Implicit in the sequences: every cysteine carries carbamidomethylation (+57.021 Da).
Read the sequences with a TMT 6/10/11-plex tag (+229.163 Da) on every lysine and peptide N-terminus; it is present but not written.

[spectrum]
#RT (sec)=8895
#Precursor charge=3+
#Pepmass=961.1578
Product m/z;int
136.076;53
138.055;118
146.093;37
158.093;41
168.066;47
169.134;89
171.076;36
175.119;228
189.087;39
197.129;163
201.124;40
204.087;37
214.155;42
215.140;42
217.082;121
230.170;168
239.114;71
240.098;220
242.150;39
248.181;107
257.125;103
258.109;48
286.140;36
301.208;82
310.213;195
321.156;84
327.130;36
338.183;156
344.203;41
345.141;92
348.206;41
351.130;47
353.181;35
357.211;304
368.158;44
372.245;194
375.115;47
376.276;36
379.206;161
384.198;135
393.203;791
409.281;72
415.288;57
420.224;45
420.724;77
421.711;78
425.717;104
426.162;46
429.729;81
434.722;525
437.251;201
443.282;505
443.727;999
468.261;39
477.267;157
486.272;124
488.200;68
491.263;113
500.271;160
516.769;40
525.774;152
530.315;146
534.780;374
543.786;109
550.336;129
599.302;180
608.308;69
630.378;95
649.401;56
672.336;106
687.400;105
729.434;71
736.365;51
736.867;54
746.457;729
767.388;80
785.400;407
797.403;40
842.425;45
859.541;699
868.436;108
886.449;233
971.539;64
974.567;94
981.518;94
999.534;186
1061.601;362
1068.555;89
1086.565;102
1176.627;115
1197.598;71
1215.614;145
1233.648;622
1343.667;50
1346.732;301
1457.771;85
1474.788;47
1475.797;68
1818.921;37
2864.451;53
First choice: AAASM(ox)GDTLSEQQLGDSDIPVIVYR - 0.99
PTMs: oxidation on M5
Molecular formula: C120[13C]4H202N31[15N]O44S
Intensity explained: 48%
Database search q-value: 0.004
Precursor neutral mass: 2880.452 Da
Labelled peaks:
- imm Y, 136.076
- y1-NH3, 158.093
- y1, 175.119
- cleaved tag, 230.170
- LGD internal, 286.140
- b1, 301.208
- IPV internal, 310.213
- y2-NH3, 321.156
- SEQ-H2O internal, 327.130
- y2, 338.183
- SEQ internal, 345.141
- b2, 372.245
- GDSD internal, 375.115
- PVIV internal, 409.281
- a3, 415.288
- y3-NH3, 420.224
- y3, 437.251
- b3, 443.282
- b4, 530.315
- y4, 550.336
- y5, 649.401
- y6-NH3, 729.434
- y6, 746.457
- b7-CH4SO, 785.400
- y7, 859.541
- b8-CH4SO, 886.449
- y8, 974.567
- b9-CH4SO, 999.534
- y9, 1061.601
- b10-CH4SO, 1086.565
- y10, 1176.627
- b11-CH4SO, 1215.614
- y11, 1233.648
- b12-CH4SO, 1343.667
- y12, 1346.732
- y13-NH3, 1457.771
- y13, 1474.788
- y13 M+1, 1475.797
- y16, 1818.921

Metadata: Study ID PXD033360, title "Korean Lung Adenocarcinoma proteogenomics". The analysed material came from Homo sapiens. Recorded for this sample: material: lung tissue; clinical group: never-smoker lung adenocarcinoma without EGFR or ALK alteration; extract: tryptic peptides, high-pH reversed-phase fraction, global proteome; fraction: 1. Proteins were digested with trypsin. Spectra were acquired by HCD fragmentation; the instrument was Q Exactive.